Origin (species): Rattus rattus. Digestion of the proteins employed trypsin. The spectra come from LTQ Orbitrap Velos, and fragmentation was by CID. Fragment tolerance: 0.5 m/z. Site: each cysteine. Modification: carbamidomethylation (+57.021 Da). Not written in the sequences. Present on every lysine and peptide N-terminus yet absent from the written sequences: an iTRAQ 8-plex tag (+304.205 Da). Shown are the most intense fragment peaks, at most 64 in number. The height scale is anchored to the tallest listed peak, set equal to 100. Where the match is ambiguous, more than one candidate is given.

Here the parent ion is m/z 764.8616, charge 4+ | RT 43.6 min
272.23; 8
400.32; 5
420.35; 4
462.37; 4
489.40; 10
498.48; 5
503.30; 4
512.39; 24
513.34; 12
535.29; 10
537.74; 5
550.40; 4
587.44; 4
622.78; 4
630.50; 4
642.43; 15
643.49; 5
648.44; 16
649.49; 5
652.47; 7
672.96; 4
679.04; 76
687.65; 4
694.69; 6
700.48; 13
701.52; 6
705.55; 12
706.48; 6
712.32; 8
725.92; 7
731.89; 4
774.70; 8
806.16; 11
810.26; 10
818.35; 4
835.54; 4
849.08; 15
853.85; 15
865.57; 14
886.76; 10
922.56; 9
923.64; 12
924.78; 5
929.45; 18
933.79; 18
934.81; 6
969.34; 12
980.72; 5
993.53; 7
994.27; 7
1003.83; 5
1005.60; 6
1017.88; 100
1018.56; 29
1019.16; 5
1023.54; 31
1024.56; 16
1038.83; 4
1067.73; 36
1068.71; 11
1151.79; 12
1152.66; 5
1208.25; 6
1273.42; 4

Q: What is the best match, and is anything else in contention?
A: DDIGCGTPACSACGAAHAGPALELQPR
Confidence in the match: confident, 99%

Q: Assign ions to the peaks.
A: 272.23: y_2+, 400.32: y_3+, 420.35: b_1+, 512.39: b_7++, 513.34: y_4+, 535.29: b_2+, 642.43: y_5+, 643.49: y_5+ iso1, 648.44: b_3+, 649.49: b_3+ iso1, 679.04: y_20+++, 694.69: y_14++, 705.55: b_4+, 706.48: b_4+ iso1, 774.70: y_15++, 810.26: y_16++, 853.85: y_17++, 865.57: b_5+, 922.56: b_6+, 923.64: y_8+, 924.78: y_8+ iso1, 933.79: y_18++, 969.34: y_19++, 980.72: y_9+, 1005.60: b_7-H2O+, 1017.88: y_20++, 1023.54: b_7+, 1024.56: b_7+ iso1, 1067.73: b_19++, 1151.79: b_21++, 1208.25: b_22++

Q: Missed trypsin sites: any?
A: It has none.

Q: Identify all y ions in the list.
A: y2, y3, y4, y5, y8, y9, y14, y15, y16, y17, y18, y19 and y20.

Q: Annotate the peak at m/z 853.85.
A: Identity of m/z 853.85: y_17++ - the last 17 residues (SACGAAHAGPALELQPR), charge 2+.

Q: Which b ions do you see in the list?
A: b1, b2, b3, b4, b5, b6, b7, b19, b21 and b22.